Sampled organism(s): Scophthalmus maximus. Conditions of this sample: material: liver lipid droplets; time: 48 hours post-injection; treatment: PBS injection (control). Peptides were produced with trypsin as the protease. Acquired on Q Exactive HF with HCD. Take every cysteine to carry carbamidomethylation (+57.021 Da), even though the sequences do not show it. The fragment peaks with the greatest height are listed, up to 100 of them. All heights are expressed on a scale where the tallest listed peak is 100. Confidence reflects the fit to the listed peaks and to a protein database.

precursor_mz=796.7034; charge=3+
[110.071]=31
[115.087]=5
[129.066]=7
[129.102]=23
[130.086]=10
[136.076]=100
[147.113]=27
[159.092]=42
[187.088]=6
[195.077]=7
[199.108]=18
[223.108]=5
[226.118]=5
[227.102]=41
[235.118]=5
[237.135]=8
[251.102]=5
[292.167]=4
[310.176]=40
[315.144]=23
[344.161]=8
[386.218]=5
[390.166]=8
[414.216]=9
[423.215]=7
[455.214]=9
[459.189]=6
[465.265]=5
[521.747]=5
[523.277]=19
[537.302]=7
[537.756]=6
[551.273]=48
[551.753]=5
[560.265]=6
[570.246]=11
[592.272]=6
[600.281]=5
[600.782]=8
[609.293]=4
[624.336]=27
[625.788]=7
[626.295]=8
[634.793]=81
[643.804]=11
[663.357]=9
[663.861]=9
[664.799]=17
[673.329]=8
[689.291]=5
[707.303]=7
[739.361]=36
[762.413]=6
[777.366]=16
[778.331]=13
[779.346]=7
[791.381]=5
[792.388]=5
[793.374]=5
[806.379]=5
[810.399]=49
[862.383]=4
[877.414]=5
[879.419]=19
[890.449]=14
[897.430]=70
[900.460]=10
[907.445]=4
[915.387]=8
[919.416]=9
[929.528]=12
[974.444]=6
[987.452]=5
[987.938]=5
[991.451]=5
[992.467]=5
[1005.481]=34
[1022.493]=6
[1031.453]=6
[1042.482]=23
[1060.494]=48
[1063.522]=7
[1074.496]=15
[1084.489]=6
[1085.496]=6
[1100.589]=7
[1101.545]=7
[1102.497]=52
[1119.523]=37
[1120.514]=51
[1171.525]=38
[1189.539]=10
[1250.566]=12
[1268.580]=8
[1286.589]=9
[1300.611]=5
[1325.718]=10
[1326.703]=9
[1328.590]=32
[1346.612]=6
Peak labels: y1 +K = 147.11 | y2 +Y = 310.18 | y4 +NI = 537.30 | y5 +S = 624.34 | y6 +D = 739.36 | y7 +A = 810.40 | y8 +S = 897.43 | y9 +Y = 1060.49 | y10 +E = 1189.54 | y11 +P = 1286.59 | y11^2 = 643.80 | y16^2 = 919.42 | y17^2 +H = 987.94 | b2 +GA = 129.07 | b3 +W = 315.14 | b4 +V = 414.22 | b5 +H = 551.27 | b7 +PE = 777.37 | b8 +I = 890.45 | b9 +D = 1005.48 | b10 +N[-17.0265] = 1102.50 | b10^2 = 551.75 | b11^2 +P = 600.28 | b12 +E = 1328.59 | b12^2 = 664.80 | y1-18 = 129.10 | y1-17 = 130.09 | y2-18 = 292.17 | y7-18 = 792.39 | y7-17 = 793.37 | y8-18 = 879.42 | y9-18 = 1042.48 | y9-18^2 = 521.75 | y10-18 = 1171.53 | y11-18 = 1268.58 | y11-18^2 = 634.79 | b10-18 = 1084.49 | b19-17^2 = 1031.45 | a4 = 386.22 | a5 = 523.28 | a10 = 1074.50 | int(N[-17.0265]P) = 195.08 | int(PE-28) = 199.11 | int(YS-28) = 223.11 | int(PE) = 227.10 | int(HP) = 235.12 | int(VH) = 237.14 | int(YS) = 251.10 | int(PEY) = 390.17 | int(WVH) = 423.22 | int(PEID) = 455.21 | immonium H = 110.07 | immonium Y = 136.08 | immonium W = 159.09 | b10-18 iso1 = 1085.50
Best candidate: GAWVHPEIDN[-17.0265]PEYSADSNIYK
Posterior probability: 40%
Could also be: something else [60%]
Neutral mass: 2387.088 Da